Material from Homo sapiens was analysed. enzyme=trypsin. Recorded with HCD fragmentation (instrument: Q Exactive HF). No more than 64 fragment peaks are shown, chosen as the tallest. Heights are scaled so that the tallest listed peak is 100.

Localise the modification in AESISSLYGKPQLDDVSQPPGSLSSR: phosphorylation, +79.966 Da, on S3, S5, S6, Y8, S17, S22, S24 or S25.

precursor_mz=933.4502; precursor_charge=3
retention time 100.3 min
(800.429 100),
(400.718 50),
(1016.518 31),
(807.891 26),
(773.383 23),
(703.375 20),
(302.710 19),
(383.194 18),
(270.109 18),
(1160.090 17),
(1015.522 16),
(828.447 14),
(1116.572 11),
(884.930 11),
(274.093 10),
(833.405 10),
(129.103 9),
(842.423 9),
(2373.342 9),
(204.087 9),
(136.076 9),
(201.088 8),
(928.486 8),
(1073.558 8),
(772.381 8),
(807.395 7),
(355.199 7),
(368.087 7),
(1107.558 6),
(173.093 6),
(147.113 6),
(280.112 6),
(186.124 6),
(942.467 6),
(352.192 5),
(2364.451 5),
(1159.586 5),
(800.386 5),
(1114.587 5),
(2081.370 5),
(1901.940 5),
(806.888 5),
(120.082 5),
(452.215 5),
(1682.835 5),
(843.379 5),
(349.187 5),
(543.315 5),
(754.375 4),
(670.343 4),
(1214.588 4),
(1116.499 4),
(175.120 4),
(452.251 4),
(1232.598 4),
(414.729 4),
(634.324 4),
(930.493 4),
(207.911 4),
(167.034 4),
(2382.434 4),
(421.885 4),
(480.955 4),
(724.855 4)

The location is S3: AES[Phospho]ISSLYGKPQLDDVSQPPGSLSSR. S3 fits b3 at 368.087 and y22^2 at 1159.586; the alternative, S5, fails to. The ions b3 at 368.087 and y22^2 at 1159.586 fit S3 and not S6. b3 at 368.087 and y22^2 at 1159.586 can be matched with the modification on S3, but not with it on Y8.

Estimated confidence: 98%
Explained peaks: 175.120: y1; 349.187: y3; 703.375: y7; 352.192: y7^2; 800.429: y8; 400.718: y8^2; 928.486: y9; 1015.522: y10; 1114.587: y11; 1682.835: y16; 1159.586: y22^2; 201.088: b2; 368.087: b3; 1116.499: b10; 1107.558: y21-NH3^2; 270.109: b3-H3PO4; 383.194: b4-H3PO4; 670.343: b7-H3PO4; 833.405: b8-H3PO4; 173.093: a2; 186.124: int GK; 355.199: int PGSL; 452.251: int PPGSL; 136.076: Imm-Y